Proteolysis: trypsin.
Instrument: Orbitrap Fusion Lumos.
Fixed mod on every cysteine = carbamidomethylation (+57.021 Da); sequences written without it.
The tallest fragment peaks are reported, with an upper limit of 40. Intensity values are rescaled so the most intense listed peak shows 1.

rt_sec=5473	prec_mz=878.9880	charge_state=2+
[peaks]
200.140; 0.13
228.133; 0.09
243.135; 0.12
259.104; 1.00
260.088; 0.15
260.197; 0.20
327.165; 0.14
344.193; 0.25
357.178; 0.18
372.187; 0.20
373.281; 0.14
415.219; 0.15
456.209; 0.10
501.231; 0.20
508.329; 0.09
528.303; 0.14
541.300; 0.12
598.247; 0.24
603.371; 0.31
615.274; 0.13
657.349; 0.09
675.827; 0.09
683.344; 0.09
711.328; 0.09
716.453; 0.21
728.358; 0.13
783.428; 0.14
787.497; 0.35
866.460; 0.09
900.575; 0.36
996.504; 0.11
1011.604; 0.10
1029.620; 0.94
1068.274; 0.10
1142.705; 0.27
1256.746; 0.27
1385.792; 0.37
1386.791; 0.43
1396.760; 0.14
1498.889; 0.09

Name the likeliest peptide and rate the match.
SGNIENIEIAITEILK (firm)

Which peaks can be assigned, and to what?
int NI-CO = 200.14 | int NI = 228.13 | int IE = 243.14 | b3 = 259.10 | y2 = 260.20 | a4 = 344.19 | int NIE = 357.18 | b4 = 372.19 | y3 = 373.28 | int AITE = 415.22 | b5 = 501.23 | b6-NH3 = 598.25 | y5 = 603.37 | b6 = 615.27 | b7-NH3 = 711.33 | y6 = 716.45 | b7 = 728.36 | y7 = 787.50 | y8 = 900.58 | y9-H2O = 1011.60 | y9 = 1029.62 | y10 = 1142.71 | y11 = 1256.75 | y12 = 1385.79 | y12 13C = 1386.79